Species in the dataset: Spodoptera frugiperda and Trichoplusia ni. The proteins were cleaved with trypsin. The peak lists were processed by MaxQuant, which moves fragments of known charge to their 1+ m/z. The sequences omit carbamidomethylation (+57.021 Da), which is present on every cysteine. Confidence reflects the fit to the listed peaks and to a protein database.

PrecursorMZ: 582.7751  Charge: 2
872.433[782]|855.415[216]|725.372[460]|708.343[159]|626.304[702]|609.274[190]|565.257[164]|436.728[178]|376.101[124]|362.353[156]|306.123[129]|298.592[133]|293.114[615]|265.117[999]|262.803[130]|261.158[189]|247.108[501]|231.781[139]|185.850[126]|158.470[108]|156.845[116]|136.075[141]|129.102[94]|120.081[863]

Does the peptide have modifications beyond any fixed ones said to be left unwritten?
None to report.

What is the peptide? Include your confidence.
1) EYFVNNHNK (99%)

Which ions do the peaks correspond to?
120.081 = immonium F | 129.102 = y1-H2O | 136.075 = immonium Y | 261.158 = y2 | 265.117 = a2 | 293.114 = b2 | 436.728 = y7 2+ | 609.274 = y5-NH3 | 626.304 = y5 | 708.343 = y6-NH3 | 725.372 = y6 | 855.415 = y7-NH3 | 872.433 = y7

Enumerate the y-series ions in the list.
y2, y5, y6 and y7.

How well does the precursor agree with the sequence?
theoretical_mz=582.7753; error=-0.3 ppm.

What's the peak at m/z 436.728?
Peak at m/z 436.728, assigned y7 2+: the last 7 residues (FVNNHNK), charge 2+.

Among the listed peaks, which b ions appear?
b2.